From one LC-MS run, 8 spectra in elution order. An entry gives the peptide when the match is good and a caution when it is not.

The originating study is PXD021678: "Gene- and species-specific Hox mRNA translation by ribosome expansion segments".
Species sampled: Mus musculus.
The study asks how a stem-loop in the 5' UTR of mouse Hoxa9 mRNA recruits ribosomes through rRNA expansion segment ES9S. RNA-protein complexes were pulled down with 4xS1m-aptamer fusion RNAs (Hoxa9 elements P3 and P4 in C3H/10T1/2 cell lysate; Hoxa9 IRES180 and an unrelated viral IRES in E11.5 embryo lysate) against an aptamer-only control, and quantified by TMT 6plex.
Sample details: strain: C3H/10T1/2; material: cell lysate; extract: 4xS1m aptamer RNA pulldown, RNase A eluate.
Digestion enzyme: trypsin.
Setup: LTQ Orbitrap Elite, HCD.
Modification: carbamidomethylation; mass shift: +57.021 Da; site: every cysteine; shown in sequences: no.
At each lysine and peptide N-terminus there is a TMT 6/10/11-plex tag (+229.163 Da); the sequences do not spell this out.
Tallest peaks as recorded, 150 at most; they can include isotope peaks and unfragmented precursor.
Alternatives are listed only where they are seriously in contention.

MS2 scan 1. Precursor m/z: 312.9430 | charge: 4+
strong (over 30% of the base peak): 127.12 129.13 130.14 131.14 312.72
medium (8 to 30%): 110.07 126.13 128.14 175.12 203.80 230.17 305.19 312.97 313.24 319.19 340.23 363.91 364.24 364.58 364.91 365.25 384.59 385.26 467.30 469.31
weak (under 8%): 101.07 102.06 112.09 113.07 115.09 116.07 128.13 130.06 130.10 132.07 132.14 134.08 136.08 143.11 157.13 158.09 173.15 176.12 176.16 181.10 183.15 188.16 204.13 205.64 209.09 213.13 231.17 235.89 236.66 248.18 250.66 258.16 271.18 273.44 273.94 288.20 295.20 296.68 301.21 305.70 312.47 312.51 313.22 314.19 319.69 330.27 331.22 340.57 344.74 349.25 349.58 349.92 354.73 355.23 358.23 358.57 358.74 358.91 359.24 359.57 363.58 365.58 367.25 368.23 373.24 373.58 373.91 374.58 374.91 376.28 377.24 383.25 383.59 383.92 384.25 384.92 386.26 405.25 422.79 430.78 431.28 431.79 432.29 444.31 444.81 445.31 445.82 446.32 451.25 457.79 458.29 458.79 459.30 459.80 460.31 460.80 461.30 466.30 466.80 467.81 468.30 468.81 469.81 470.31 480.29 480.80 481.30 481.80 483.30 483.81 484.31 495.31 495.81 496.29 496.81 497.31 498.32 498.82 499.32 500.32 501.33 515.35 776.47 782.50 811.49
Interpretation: GRGHVQPIR, probability 98%
Elemental formula: C51[13C]4H94N19[15N]O13 | Precursor error: +1.2 ppm | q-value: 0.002 | Protein match: Small ribosomal subunit protein eS26 (Rps26, P62855) | Observed mass: 1247.743 Da
Fragment annotation:
101.07  imm. Q
110.07  imm. H
112.09  imm. R-NH3
126.13  reporter ion
127.12  reporter ion
128.13  reporter ion
128.14  reporter ion
129.13  reporter ion
130.14  reporter ion
131.14  reporter ion
132.14  reporter ion M+1
158.09  y1-NH3
175.12  y1
176.12  y1 M+1
213.13  b4³⁺
230.17  cleaved tag
231.17  cleaved tag M+1
250.66  b3²⁺
271.18  y2-NH3
288.20  y2
319.19  b4²⁺
319.69  b4²⁺ M+1
367.25  y3-H2O
368.23  y3-NH3
385.26  y3
386.26  y3 M+1
495.31  y4-H2O
496.29  y4-NH3
500.32  b3

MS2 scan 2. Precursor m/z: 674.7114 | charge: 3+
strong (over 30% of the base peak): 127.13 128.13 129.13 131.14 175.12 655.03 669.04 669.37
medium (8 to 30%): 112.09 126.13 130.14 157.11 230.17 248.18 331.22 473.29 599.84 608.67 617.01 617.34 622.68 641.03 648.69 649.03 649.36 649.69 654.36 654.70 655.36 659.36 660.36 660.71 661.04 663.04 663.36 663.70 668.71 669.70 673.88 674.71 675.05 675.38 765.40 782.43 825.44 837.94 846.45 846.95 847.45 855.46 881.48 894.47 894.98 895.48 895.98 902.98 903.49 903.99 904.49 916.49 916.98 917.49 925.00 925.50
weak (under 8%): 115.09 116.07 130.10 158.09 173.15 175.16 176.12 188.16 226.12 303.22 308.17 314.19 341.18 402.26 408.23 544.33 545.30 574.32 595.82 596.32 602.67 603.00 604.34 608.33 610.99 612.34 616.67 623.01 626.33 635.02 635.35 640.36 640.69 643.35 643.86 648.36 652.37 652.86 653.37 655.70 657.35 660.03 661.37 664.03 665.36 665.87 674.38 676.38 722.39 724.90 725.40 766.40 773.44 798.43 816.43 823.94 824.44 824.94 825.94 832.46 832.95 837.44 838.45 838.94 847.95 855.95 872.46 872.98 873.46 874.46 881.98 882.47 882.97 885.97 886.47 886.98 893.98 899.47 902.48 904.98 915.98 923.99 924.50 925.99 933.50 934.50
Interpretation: TAAADRTPARPQPERR, probability 99%
Elemental formula: C81[13C]4H145N30[15N]O26 | Precursor error: +2.1 ppm | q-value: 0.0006 | Protein match: H1.10 linker histone (H1f10, A0A991ENW0) | Observed mass: 2021.112 Da
Fragment annotation:
112.09  imm. R-NH3
126.13  reporter ion
127.13  reporter ion
128.13  reporter ion
129.13  reporter ion
130.14  reporter ion
131.14  reporter ion
157.11  y1-H2O
158.09  y1-NH3
175.12  y1
176.12  y1 M+1
230.17  cleaved tag
303.22  a1
314.19  y2-NH3
331.22  b1
402.26  b2
408.23  b6²⁺
473.29  b3
544.33  b4
545.30  y9-NH3²⁺
595.82  y10-NH3²⁺
596.32  y10-NH3²⁺ M+1
604.34  y10²⁺
612.34  b10-NH3²⁺
659.36  b5
660.36  b5 M+1
661.37  b5 M+2
668.71  parent-H2O³⁺
669.04  parent-NH3³⁺
669.37  parent-NH3³⁺ M+1
669.70  parent-NH3³⁺ M+2
674.71  parent³⁺
675.05  parent³⁺ M+1
675.38  parent³⁺ M+2
724.90  b12-NH3²⁺
725.40  b12-NH3²⁺ M+1
765.40  y6-NH3
766.40  y6-NH3 M+1
782.43  y6
798.43  b6-NH3
837.94  b14-NH3²⁺
838.45  b14-NH3²⁺ M+1
838.94  b14-NH3²⁺ M+2
846.45  b14²⁺
846.95  b14²⁺ M+1
847.45  b14²⁺ M+2
847.95  b14²⁺ M+3
899.47  b7-NH3
915.98  b15-NH3²⁺
916.49  b15-NH3²⁺ M+1
924.50  b15²⁺
925.00  b15²⁺ M+1
925.50  b15²⁺ M+2

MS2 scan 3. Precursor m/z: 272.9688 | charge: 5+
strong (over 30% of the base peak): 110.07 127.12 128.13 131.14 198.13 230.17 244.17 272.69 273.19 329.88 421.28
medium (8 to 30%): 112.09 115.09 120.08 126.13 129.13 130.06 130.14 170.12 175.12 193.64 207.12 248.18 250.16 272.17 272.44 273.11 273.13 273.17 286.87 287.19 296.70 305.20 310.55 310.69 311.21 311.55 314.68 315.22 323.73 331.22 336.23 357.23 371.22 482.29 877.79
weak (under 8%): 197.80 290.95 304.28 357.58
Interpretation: RPHLEARPR, probability 98%
Elemental formula: C56[13C]4H102N21[15N]O14 | Precursor error: +1.9 ppm | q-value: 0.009 | Protein match: NFX1-type zinc finger-containing protein 1 (Znfx1, Q8R151) | Observed mass: 1359.808 Da
Fragment annotation:
110.07  imm. H
112.09  imm. R-NH3
126.13  reporter ion
127.12  reporter ion
128.13  reporter ion
129.13  reporter ion
130.14  reporter ion
131.14  reporter ion
175.12  y1
193.64  b1²⁺
230.17  cleaved tag
250.16  y4²⁺
310.69  b3²⁺
314.68  y5²⁺
371.22  y6²⁺
482.29  y4-NH3

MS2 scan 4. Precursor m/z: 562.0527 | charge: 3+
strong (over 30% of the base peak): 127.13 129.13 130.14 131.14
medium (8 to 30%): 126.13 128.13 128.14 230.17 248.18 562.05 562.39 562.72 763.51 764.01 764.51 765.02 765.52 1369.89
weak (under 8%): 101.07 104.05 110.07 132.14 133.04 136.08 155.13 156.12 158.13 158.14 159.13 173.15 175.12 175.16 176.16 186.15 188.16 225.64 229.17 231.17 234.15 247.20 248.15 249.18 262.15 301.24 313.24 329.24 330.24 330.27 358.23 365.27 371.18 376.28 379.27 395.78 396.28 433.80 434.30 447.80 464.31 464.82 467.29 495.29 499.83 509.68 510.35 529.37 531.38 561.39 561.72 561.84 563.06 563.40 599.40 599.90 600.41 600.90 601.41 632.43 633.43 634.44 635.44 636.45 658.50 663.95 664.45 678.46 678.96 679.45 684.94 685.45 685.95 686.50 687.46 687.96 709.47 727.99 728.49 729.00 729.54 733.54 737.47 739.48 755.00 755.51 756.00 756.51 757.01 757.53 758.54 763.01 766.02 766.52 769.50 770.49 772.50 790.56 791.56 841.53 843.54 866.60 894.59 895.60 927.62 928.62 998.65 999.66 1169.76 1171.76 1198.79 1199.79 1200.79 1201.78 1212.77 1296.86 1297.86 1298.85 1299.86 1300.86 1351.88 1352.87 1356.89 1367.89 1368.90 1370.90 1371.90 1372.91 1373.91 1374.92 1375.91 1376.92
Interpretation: VKAHGKK, probability 90%
Elemental formula: C66[13C]16H142N16[15N]4O16 | Precursor error: +1.9 ppm | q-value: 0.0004 | Observed mass: 1683.136 Da
Fragment annotation:
110.07  imm. H
126.13  reporter ion
127.13  reporter ion
128.13  reporter ion
128.14  reporter ion
129.13  reporter ion
130.14  reporter ion
131.14  reporter ion
132.14  reporter ion M+1
230.17  cleaved tag
231.17  cleaved tag M+1
301.24  a1
329.24  b1
376.28  y1
379.27  b3²⁺
395.78  y3²⁺
396.28  y3²⁺ M+1
447.80  b4²⁺
464.31  y4²⁺
464.82  y4²⁺ M+1
499.83  y5²⁺
562.05  parent³⁺
562.39  parent³⁺ M+1
562.72  parent³⁺ M+2
563.06  parent³⁺ M+3
658.50  a2
678.46  y6²⁺
678.96  y6²⁺ M+1
679.45  y6²⁺ M+2
686.50  b2
729.54  a3
733.54  y2
757.53  b3
758.54  b3 M+1
790.56  y3
791.56  y3 M+1
866.60  a4
894.59  b4
895.60  b4 M+1
927.62  y4
928.62  y4 M+1
998.65  y5
999.66  y5 M+1

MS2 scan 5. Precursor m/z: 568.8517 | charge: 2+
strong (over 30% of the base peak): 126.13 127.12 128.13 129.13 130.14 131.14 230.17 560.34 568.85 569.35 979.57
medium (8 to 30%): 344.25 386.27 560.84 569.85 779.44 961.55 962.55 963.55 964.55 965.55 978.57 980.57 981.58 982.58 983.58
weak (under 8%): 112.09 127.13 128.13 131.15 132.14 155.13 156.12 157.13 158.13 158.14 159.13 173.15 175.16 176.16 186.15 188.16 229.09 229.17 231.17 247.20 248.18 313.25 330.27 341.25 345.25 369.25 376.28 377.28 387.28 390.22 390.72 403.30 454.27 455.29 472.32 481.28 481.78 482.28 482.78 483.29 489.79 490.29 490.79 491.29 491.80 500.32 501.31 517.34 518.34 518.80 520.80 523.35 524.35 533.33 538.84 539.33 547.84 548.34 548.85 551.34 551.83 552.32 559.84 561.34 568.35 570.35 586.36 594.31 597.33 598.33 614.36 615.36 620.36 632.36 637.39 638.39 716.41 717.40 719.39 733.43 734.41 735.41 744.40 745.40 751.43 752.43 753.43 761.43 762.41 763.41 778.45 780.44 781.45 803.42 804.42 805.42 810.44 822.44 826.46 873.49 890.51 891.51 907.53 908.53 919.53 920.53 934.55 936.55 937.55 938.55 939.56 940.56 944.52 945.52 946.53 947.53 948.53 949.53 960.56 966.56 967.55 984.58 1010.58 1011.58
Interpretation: RGGGGFK, probability 40%
Observed mass: 1135.689 Da
Fragment annotation:
112.09  imm. R-NH3
126.13  reporter ion
127.12  reporter ion
127.13  reporter ion
128.13  reporter ion
128.13  reporter ion
129.13  reporter ion
130.14  reporter ion
131.14  reporter ion
131.15  reporter ion
132.14  reporter ion M+1
229.09  internal GGGG
230.17  cleaved tag
231.17  cleaved tag M+1
376.28  y1
377.28  y1 M+1
386.27  b1
387.28  b1 M+1
472.32  a3
483.29  b3-NH3
500.32  b3
523.35  y2
524.35  y2 M+1
539.33  b4-H2O
559.84  parent-H2O²⁺
560.34  parent-NH3²⁺
560.84  parent-NH3²⁺ M+1
561.34  parent-NH3²⁺ M+2
568.85  parent²⁺
569.35  parent²⁺ M+1
569.85  parent²⁺ M+2
586.36  a5
597.33  b5-NH3
598.33  b5-NH3 M+1
614.36  b5
615.36  b5 M+1
620.36  y4-NH3
637.39  y4
638.39  y4 M+1
733.43  a6
744.40  b6-NH3
745.40  b6-NH3 M+1
751.43  y6
752.43  y6 M+1
761.43  b6

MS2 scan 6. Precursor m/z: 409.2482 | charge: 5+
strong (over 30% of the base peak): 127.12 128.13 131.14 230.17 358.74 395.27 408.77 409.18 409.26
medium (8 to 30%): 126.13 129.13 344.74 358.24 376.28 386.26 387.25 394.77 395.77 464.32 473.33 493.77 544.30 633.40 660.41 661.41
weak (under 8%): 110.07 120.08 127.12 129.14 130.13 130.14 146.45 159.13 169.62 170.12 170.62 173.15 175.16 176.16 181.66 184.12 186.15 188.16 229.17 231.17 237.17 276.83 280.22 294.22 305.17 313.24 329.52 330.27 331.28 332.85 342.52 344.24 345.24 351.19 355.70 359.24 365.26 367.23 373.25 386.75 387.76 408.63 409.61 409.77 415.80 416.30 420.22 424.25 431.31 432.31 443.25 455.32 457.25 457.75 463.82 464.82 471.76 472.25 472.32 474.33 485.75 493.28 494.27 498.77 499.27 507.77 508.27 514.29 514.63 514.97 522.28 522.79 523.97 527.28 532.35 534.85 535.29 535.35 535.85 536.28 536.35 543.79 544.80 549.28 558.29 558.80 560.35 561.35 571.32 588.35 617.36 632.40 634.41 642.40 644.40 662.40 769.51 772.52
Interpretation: HGFREGTTPKPK, probability 99%
Elemental formula: C84[13C]12H155N22[15N]3O23 | Precursor error: +0.2 ppm | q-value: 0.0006 | Protein match: Large ribosomal subunit protein eL37 (Rpl37, Q9D823) | Observed mass: 2041.205 Da
Fragment annotation:
110.07  imm. H
120.08  imm. F
126.13  reporter ion
127.12  reporter ion
127.12  reporter ion
128.13  reporter ion
129.13  reporter ion
129.14  reporter ion
130.13  reporter ion
130.14  reporter ion
131.14  reporter ion
184.12  b1²⁺
230.17  cleaved tag
231.17  cleaved tag M+1
237.17  y2²⁺
305.17  b6³⁺
355.70  b4-NH3²⁺
367.23  b1
376.28  y1
415.80  y3²⁺
416.30  y3²⁺ M+1
420.22  b5-NH3²⁺
424.25  b2
455.32  y2-H2O
457.25  b6²⁺
457.75  b6²⁺ M+1
464.32  y4²⁺
464.82  y4²⁺ M+1
473.33  y2
474.33  y2 M+1
498.77  b7-H2O²⁺
499.27  b7-H2O²⁺ M+1
507.77  b7²⁺
508.27  b7²⁺ M+1
523.97  b10³⁺
549.28  b8-H2O²⁺
558.29  b8²⁺
558.80  b8²⁺ M+1
571.32  b3

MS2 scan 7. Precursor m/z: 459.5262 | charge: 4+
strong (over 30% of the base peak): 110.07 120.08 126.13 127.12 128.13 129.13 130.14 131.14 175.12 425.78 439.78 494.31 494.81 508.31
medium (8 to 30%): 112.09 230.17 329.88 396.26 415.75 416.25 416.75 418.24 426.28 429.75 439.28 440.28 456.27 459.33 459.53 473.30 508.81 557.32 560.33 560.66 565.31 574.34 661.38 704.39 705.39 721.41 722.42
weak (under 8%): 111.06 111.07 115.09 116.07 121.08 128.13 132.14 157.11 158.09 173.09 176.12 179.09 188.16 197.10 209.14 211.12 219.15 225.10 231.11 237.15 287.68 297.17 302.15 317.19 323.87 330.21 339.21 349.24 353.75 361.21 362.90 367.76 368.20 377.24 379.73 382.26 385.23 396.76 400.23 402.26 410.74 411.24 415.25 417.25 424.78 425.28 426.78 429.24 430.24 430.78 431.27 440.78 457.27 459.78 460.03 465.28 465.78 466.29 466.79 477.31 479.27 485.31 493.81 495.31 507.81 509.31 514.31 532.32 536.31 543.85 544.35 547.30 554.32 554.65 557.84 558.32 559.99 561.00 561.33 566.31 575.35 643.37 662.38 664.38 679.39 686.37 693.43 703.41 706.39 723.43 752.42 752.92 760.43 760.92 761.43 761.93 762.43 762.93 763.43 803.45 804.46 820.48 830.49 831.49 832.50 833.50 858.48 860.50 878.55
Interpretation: FKGSHVFTAARR, probability 99%
Elemental formula: C78[13C]8H137N23[15N]2O19 | Precursor error: +1.4 ppm | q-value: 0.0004 | Protein match: Lupus La protein homolog (Ssb, P32067) | Observed mass: 1834.076 Da
Fragment annotation:
110.07  imm. H
111.07  imm. H M+1
112.09  imm. R-NH3
120.08  imm. F
121.08  imm. F M+1
126.13  reporter ion
127.12  reporter ion
128.13  reporter ion
128.13  reporter ion
129.13  reporter ion
130.14  reporter ion
131.14  reporter ion
132.14  reporter ion M+1
157.11  y1-H2O
158.09  y1-NH3
173.09  internal TA
175.12  y1
176.12  y1 M+1
197.10  internal SH-CO
225.10  internal SH
230.17  cleaved tag
237.15  y4²⁺
287.68  y5²⁺
339.21  b5³⁺
349.24  a1
361.21  y6²⁺
367.76  b2²⁺
377.24  b1
385.23  y3-NH3
396.26  b3²⁺
396.76  b3²⁺ M+1
400.23  internal TAAR
402.26  y3
410.74  y7²⁺
411.24  y7²⁺ M+1
431.27  b4-NH3²⁺
439.78  b4²⁺
440.28  b4²⁺ M+1
440.78  b4²⁺ M+2
456.27  y4-NH3
457.27  y4-NH3 M+1
459.53  parent⁴⁺
459.78  parent⁴⁺ M+1
460.03  parent⁴⁺ M+2
473.30  y4
479.27  y8²⁺
508.31  b5²⁺
508.81  b5²⁺ M+1
509.31  b5²⁺ M+2
557.32  y5-NH3
557.84  b6²⁺
558.32  y5-NH3 M+1
574.34  y5
575.35  y5 M+1
703.41  y6-H2O
704.39  y6-NH3
705.39  y6-NH3 M+1
706.39  y6-NH3 M+2
721.41  y6
722.42  y6 M+1
803.45  y7-NH3
804.46  y7-NH3 M+1
820.48  y7
878.55  b4

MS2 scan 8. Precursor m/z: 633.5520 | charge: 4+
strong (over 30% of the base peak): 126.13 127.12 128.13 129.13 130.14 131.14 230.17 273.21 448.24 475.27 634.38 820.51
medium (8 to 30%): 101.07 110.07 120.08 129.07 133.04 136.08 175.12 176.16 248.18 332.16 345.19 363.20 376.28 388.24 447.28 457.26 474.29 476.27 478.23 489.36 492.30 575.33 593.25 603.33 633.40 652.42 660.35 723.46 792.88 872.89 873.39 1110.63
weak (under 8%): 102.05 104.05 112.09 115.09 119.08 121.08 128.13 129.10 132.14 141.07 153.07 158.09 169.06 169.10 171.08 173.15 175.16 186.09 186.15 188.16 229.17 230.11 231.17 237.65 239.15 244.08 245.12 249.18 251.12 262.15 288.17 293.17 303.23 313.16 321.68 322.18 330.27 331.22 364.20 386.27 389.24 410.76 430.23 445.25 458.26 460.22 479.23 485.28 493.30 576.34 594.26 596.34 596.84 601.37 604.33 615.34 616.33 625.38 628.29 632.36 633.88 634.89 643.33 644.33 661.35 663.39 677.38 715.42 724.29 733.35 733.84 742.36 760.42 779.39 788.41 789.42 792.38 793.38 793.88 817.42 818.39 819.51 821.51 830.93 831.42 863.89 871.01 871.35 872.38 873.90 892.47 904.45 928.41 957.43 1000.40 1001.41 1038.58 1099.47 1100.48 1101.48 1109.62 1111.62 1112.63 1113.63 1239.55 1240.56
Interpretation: TGSQGQCTQVRVEFMDDTSR, probability 99%
Elemental formula: C99[13C]4H168N31[15N]O38S2 | Precursor error: +1.8 ppm | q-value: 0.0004 | Protein match: Small ribosomal subunit protein eS28 (Rps28, P62858) | Observed mass: 2530.179 Da
Fragment annotation:
101.07  imm. Q
102.05  imm. E
104.05  imm. M
112.09  imm. R-NH3
120.08  imm. F
121.08  imm. F M+1
126.13  reporter ion
127.12  reporter ion
128.13  reporter ion
128.13  reporter ion
129.13  reporter ion
130.14  reporter ion
131.14  reporter ion
132.14  reporter ion M+1
133.04  imm. C(cam)
158.09  y1-NH3
175.12  y1
230.17  cleaved tag
231.17  cleaved tag M+1
245.12  y2-NH3
262.15  y2
303.23  a1
331.22  b1
345.19  y3-H2O
363.20  y3
364.20  y3 M+1
388.24  b2
389.24  b2 M+1
447.28  a3
457.26  b3-H2O
458.26  b3-H2O M+1
460.22  y4-H2O
475.27  b3
476.27  b3 M+1
478.23  y4
479.23  y4 M+1
485.28  internal TQVR
575.33  a4
576.34  a4 M+1
593.25  y5
594.26  y5 M+1
603.33  b4
604.33  b4 M+1
628.29  y10²⁺
632.36  a5
660.35  b5
661.35  b5 M+1
724.29  y6
760.42  a6
788.41  b6
792.38  y13²⁺
871.35  y7
904.45  b14²⁺
1000.40  y8
1001.41  y8 M+1
1099.47  y9